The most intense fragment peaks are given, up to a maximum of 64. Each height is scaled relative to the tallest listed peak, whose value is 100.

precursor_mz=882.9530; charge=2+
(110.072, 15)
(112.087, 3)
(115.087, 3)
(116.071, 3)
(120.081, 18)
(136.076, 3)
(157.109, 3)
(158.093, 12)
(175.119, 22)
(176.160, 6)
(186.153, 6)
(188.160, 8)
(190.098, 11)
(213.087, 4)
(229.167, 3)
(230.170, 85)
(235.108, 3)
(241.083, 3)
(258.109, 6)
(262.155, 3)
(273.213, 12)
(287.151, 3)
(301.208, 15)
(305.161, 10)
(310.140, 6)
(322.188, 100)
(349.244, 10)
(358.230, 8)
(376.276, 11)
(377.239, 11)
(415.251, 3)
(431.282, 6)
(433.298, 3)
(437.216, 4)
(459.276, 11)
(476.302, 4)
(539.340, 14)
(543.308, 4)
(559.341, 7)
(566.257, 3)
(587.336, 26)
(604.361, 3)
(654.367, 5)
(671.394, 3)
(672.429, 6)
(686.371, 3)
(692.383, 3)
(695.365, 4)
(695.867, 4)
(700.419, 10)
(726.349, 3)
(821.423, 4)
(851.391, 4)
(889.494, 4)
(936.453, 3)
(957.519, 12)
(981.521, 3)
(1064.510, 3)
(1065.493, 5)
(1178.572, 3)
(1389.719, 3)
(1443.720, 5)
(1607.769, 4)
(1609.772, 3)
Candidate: (tmt)-AGTQIE(me)NIEEDFR (0.65); (tmt)-AGTQIENIE(me)EDFR (0.15)
The doubt is over which residue is modified.
Matched peaks for the leading candidate: imm. R-NH3 (112.087), imm. F (120.081), y1-H2O+ (157.109), y1-NH3+ (158.093), y1+ (175.119), intact tag (230.170), internal E(me)N (258.109), a1+ (273.213), b1+ (301.208), y2-NH3+ (305.161), y2+ (322.188), b2+ (358.230), a3+ (431.282), y3+ (437.216), b3+ (459.276), a4+ (559.341), y4+ (566.257), b4+ (587.336), a5+ (672.429), b5+ (700.419), b7+ (957.519), y8+ (1065.493), y9+ (1178.572), b11+ (1443.720)

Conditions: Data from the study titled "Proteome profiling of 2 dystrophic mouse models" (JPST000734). Species of origin: Mus musculus. Sample details: strain: C57BL/6 background; material: tibialis anterior muscle; health: mixed: healthy and Duchenne muscular dystrophy models; time: 16 weeks of age; multiplexed genotypes: wild type, mdx, mdx52 (3 mice each); fraction: IEF fraction 29. Digestion protease: trypsin. MS instrument: Q Exactive | fragmentation: HCD.